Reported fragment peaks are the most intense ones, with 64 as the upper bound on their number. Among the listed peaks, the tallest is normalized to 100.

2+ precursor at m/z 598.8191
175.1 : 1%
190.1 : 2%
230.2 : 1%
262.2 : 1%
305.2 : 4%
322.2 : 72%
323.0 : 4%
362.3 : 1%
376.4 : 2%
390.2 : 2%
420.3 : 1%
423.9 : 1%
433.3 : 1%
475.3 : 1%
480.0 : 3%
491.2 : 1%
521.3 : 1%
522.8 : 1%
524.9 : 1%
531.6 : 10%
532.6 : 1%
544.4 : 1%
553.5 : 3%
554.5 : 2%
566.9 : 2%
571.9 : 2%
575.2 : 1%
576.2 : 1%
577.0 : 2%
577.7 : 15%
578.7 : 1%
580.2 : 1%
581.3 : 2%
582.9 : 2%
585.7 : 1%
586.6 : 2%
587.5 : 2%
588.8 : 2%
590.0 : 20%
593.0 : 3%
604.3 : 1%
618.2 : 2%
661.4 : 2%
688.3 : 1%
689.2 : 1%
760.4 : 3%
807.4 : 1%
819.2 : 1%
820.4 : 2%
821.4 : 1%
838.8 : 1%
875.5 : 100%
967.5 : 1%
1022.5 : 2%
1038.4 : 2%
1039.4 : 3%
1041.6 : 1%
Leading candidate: (tmt)-C(cam)TIGVDFR
Confidence: 99%
Modifications: a TMT 6/10/11-plex tag on the N-terminus and carbamidomethylation on C1 | Mass error: +1.2 ppm | Matched intensity: 65% | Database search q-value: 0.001 | From protein: GTP-binding protein YPTM1 (PAPYR_11336, A0ABQ8U6T4) | Residues: 96-103
Peak identities: 305.2 = y2-NH3, 322.2 = y2, 590.0 = prec-H2O 2+, 760.4 = b5, 875.5 = b6

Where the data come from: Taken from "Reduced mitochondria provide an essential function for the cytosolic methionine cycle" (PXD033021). Species of origin: Paratrimastix pyriformis. Experimental condition: material: cells; tmt channels: differential centrifugation subcellular fractions (LOPIT). Proteins were digested with trypsin. How were the spectra acquired? On Orbitrap Fusion, using CID. Fragment m/z values are accurate only to about 0.5.